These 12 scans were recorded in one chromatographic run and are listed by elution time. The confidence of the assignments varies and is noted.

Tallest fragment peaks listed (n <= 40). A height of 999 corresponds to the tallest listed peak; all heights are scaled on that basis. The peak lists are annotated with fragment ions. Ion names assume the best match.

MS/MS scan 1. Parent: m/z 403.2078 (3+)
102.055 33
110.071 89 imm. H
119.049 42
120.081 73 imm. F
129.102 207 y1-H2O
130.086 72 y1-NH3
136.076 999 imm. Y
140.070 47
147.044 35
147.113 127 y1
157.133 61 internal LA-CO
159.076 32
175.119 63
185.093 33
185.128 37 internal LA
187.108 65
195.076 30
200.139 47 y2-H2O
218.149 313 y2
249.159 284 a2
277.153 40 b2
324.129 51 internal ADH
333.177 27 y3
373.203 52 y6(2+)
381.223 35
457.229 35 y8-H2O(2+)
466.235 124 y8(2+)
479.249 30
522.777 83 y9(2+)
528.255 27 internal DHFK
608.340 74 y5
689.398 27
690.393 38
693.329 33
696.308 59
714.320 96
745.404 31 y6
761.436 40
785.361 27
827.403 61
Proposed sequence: YLADHFKDAK, 99%
Calculated monoisotopic mass: 1206.6033 Da
Bond coverage: 7 of 9
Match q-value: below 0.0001
Neutral mass: 1206.602 Da

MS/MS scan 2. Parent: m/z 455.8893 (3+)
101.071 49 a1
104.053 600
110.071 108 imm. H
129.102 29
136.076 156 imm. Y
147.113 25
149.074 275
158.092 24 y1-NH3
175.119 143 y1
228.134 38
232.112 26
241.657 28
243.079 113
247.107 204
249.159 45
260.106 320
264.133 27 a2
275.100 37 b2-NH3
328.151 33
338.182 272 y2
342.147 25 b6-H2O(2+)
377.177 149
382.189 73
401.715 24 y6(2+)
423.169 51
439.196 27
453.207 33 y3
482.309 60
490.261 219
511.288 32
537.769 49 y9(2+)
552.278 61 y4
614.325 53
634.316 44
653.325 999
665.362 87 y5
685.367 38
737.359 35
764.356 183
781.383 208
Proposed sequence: QYGNTHLVDYR, 99%
Calculated monoisotopic mass: 1364.6473 Da
Bond coverage: 7 of 10
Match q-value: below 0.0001
Neutral mass: 1364.646 Da
Probable second peptide in the scan: MQYLSDR (2+, m/z 456.72): b2 260.106, y3 377.177, b3 423.169, y4 490.261, y5 653.325, y6 781.383

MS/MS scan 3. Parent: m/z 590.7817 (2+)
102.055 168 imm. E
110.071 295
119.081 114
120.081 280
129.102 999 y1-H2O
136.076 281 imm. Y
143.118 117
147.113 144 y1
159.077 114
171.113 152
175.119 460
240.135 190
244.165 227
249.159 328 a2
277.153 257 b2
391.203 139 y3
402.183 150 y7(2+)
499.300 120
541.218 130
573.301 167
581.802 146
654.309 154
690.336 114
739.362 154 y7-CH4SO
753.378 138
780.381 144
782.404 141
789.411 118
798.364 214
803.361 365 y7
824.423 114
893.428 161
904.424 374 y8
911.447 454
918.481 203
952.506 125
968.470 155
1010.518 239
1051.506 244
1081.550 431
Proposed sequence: LYTPADEPM[+15.9949]K, 90%
Calculated monoisotopic mass: 1179.5482 Da
Bond coverage: 4 of 9
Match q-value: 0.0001
Neutral mass: 1179.549 Da

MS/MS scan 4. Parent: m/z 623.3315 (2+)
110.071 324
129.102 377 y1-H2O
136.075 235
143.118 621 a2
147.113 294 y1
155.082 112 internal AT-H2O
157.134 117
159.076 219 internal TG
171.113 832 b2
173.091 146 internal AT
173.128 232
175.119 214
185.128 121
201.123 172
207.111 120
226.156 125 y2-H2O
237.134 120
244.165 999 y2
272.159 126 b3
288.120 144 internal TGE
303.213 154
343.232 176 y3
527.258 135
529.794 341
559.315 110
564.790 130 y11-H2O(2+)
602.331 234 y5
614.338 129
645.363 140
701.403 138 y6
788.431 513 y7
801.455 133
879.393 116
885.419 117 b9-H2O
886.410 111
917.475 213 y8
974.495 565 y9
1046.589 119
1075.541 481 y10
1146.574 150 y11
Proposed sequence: VATGESVC[+57.0215]VVPK, 99%
Calculated monoisotopic mass: 1244.6435 Da
Bond coverage: 10 of 11
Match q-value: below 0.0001
Neutral mass: 1244.648 Da

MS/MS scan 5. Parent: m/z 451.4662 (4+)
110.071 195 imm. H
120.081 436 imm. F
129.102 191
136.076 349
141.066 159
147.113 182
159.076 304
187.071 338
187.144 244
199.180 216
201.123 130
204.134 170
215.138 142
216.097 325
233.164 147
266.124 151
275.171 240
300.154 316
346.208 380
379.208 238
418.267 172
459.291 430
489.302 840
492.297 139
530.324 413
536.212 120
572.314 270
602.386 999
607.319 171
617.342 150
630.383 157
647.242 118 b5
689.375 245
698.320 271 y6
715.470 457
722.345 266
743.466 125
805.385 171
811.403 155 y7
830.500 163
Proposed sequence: KDC[+57.0215]DQVVFLDAAEHR, 60%
Neutral mass: 1801.836 Da
Probable second peptide in the scan: HQLLDDTALAAGK (3+, m/z 451.58): y1 147.113, y2 204.134, b2 266.124, y3 275.171, y4 346.208, b3 379.208, y5 459.291, b4 492.297, b5 607.319, b6 722.345

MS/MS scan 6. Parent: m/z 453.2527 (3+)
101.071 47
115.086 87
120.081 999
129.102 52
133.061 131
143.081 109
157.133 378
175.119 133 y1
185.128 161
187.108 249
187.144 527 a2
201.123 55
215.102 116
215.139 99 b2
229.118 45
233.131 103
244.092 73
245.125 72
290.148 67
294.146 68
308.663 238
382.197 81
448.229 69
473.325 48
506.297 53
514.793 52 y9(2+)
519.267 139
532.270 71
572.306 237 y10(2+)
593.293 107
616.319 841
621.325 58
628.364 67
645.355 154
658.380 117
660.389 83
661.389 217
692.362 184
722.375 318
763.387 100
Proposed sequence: TLDEAAIEAIRR, 90%
Calculated monoisotopic mass: 1356.7361 Da
Bond coverage: 3 of 11
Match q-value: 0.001
Neutral mass: 1356.736 Da

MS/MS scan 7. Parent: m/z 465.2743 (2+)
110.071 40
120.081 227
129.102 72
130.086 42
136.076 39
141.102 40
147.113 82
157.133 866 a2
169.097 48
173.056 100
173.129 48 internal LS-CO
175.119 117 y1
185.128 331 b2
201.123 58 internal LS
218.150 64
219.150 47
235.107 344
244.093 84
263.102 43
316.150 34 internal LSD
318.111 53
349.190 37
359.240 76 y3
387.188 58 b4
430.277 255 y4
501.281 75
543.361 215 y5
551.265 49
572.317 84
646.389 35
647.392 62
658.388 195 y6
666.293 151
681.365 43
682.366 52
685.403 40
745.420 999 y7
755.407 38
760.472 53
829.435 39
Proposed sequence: ALSDIAAIR, 99%
Calculated monoisotopic mass: 928.5342 Da
Bond coverage: 6 of 8
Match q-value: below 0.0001
Neutral mass: 928.534 Da

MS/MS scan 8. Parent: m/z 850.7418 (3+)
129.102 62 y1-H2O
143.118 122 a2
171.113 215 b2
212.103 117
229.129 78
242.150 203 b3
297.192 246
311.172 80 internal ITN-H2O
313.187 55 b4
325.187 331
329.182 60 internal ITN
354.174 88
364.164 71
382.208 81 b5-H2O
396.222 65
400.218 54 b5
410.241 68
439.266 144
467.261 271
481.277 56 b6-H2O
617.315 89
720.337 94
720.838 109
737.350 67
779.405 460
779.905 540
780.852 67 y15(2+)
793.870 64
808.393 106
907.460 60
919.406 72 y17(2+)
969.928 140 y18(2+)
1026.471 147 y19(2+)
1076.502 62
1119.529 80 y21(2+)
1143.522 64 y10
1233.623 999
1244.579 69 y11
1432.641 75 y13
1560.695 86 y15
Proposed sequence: VAAASVITNYGAGMTGNELSHEETK, 90%
Calculated monoisotopic mass: 2549.2068 Da
Bond coverage: 11 of 24
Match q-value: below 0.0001
Neutral mass: 2549.204 Da
Probable second peptide in the scan: AAPGGIPTQVAFSQEAR (2+, m/z 850.44): b5 354.174, b6 467.261, y7 808.393, y8 907.460, y11 1233.623

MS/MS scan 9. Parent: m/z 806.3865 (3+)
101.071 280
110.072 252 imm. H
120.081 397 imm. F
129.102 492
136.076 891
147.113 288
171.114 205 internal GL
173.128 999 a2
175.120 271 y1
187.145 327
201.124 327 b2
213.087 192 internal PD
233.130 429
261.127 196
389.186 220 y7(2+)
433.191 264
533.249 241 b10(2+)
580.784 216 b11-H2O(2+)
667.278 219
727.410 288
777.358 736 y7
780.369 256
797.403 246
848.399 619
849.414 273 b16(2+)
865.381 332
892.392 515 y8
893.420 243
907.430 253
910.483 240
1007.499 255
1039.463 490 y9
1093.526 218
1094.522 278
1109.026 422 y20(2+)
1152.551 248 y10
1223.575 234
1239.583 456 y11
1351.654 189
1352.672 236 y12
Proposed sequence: SLPDGVEETHISLFDGTNC[+57.0215]GLR, 90%
Calculated monoisotopic mass: 2416.1329 Da
Bond coverage: 9 of 21
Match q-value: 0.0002
Neutral mass: 2416.138 Da

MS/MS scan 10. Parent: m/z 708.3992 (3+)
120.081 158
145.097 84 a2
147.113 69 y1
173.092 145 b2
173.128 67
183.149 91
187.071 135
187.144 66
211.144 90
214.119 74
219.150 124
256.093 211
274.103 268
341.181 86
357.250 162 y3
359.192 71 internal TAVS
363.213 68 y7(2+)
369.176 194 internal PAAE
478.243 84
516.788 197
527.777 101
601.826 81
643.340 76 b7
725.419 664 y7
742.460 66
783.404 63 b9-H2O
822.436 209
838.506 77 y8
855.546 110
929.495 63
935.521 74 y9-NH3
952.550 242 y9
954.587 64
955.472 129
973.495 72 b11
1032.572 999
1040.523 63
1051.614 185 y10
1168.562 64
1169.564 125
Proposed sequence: TAAQTAVSAATVVNLPAAEPLK, 90%
Calculated monoisotopic mass: 2122.1634 Da
Bond coverage: 9 of 21
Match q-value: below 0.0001
Neutral mass: 2122.176 Da

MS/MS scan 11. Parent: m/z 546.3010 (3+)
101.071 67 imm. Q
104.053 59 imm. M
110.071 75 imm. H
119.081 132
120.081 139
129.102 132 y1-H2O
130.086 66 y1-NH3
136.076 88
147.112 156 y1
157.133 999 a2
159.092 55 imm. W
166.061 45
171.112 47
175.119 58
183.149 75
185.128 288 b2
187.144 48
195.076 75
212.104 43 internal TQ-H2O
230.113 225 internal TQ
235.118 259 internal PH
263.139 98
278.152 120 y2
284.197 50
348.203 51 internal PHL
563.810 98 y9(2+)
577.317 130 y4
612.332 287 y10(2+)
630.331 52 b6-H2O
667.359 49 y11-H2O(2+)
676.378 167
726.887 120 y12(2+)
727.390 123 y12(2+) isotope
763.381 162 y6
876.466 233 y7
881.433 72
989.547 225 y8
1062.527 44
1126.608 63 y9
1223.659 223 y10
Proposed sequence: ALTQPHLIADWLMK, 99%
Calculated monoisotopic mass: 1635.8807 Da
Bond coverage: 9 of 13
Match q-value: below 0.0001
Neutral mass: 1635.881 Da

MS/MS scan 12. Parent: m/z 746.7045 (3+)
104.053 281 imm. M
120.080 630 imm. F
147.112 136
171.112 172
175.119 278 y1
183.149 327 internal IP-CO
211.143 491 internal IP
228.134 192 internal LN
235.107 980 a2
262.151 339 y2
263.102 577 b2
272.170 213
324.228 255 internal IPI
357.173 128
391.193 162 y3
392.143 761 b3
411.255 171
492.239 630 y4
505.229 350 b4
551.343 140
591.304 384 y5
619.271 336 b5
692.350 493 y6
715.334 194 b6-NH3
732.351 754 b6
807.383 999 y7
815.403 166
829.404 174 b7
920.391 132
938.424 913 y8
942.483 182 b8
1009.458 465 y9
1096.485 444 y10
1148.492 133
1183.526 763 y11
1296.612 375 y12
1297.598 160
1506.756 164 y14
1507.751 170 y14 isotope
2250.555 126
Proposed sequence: DFELNIPIISSAMDTVTESR, 50%; else DFELNIPILSSAMDTVTESR, 50%
Neutral mass: 2237.092 Da

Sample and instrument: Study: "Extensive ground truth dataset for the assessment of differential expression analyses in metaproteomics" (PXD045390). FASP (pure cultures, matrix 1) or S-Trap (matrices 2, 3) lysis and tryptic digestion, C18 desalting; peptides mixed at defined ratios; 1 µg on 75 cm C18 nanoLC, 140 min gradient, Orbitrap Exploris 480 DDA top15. The protease here was trypsin. MS/MS on Orbitrap Exploris 480, fragmentation by HCD.